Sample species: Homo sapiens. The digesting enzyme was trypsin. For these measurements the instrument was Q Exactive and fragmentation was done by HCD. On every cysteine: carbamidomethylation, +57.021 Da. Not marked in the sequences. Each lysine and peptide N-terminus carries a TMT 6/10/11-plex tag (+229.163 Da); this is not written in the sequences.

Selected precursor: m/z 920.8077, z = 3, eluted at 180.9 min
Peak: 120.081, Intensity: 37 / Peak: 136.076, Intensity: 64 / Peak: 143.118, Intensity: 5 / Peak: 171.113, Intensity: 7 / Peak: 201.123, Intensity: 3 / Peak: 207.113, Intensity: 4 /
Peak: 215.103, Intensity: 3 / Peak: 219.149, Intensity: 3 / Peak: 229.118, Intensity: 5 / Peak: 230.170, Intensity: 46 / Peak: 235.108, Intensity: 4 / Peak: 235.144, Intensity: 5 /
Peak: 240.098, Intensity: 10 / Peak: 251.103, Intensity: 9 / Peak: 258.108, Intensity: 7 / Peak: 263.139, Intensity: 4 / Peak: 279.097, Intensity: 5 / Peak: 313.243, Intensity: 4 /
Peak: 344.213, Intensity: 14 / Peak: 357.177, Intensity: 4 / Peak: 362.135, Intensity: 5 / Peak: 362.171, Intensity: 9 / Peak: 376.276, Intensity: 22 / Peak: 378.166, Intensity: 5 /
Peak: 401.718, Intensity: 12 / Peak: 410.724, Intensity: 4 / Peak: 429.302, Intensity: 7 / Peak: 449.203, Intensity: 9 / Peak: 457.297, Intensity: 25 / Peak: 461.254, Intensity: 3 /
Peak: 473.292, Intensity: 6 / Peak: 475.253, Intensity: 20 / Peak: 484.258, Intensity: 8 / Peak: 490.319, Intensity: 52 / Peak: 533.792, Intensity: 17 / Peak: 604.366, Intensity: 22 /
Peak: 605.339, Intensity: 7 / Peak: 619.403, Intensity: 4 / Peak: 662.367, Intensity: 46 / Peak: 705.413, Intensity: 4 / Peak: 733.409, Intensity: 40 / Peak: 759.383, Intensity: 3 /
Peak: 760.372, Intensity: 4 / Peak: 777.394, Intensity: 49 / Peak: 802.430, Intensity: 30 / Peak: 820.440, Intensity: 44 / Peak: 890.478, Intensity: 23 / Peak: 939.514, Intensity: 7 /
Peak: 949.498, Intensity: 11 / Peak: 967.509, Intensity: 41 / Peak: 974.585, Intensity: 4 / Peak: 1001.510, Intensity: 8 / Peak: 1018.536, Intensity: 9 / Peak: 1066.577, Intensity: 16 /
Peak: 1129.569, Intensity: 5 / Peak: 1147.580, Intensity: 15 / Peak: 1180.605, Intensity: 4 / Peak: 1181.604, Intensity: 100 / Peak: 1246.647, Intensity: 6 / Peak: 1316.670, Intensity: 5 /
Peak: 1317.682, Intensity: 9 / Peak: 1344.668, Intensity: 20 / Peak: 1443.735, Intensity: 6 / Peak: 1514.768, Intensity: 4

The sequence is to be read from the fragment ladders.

The precursor ion at m/z 920.8077 carries charge 3+, so its neutral mass is 2759.401 Da.

Stepping through the y ions from the C-terminus, beginning from water plus a proton (19.018):
y1 376.276: +357.258 = K(+229.16)
y2 490.319: +114.043 = N
y4 662.367: +172.048 = possibly D + G (order not shown)
y5 777.394: +115.027 = D
y6 890.478: +113.084 = L/I
y7 1018.536: +128.058 = Q
y8 1147.580: +129.044 = E
y9 1246.647: +99.067 = V
y10 1317.682: +71.035 = A
Final y -> MH+: 1442.73 = residues not identified by this step

For the b series, read from the N-terminus and start from a proton (1.007):
b1 344.213: +343.206 = N with the terminal +229.16
b2 457.297: +113.084 = L/I
b3 604.366: +147.069 = F
b4 733.409: +129.043 = E
b5 820.440: +87.031 = S
b6 967.509: +147.069 = F
b7 1066.577: +99.068 = V
b8 1181.604: +115.027 = D
b9 1344.668: +163.064 = Y
b10 1443.735: +99.067 = V
b11 1514.768: +71.033 = A

What the steps support is NLFESFVDYVAVEQLD[172.048 Da]NK; they leave the rest open. L = Leu or Ile.

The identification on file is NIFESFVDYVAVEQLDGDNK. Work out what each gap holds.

Gap 172.048 -> GD (172.048)
The peptide's calculated mass is 2759.406 Da.

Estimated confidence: 99%
Peak annotations: 120.081 -> imm(F), 136.076 -> imm(Y), 143.118 -> internal-VA-CO, 171.113 -> internal-VA, 201.123 -> internal-VE-CO, 207.113 -> internal-SF-CO, 215.103 -> internal-VD, 229.118 -> internal-VE, 230.170 -> tag ion, 235.108 -> internal-SF, 235.144 -> internal-YV-CO, 240.098 -> internal-EQ-H2O, 251.103 -> internal-DY-CO, 258.108 -> internal-EQ, 263.139 -> internal-YV, 279.097 -> internal-DY, 344.213 -> b1, 357.177 -> internal-VEQ, 362.171 -> internal-FVD, 376.276 -> y1, 378.166 -> internal-VDY, 429.302 -> a2, 449.203 -> internal-SFVD, 457.297 -> b2, 473.292 -> y2-NH3, 490.319 -> y2, 604.366 -> b3, 662.367 -> y4, 705.413 -> a4, 733.409 -> b4, 759.383 -> y5-H2O, 760.372 -> y5-NH3, 777.394 -> y5, 802.430 -> b5-H2O, 820.440 -> b5, 890.478 -> y6, 939.514 -> a6, 949.498 -> b6-H2O, 967.509 -> b6, 1001.510 -> y7-NH3, 1018.536 -> y7, 1066.577 -> b7, 1129.569 -> y8-H2O, 1147.580 -> y8, 1181.604 -> b8, 1246.647 -> y9, 1316.670 -> a9, 1317.682 -> y10, 1344.668 -> b9, 1443.735 -> b10, 1514.768 -> b11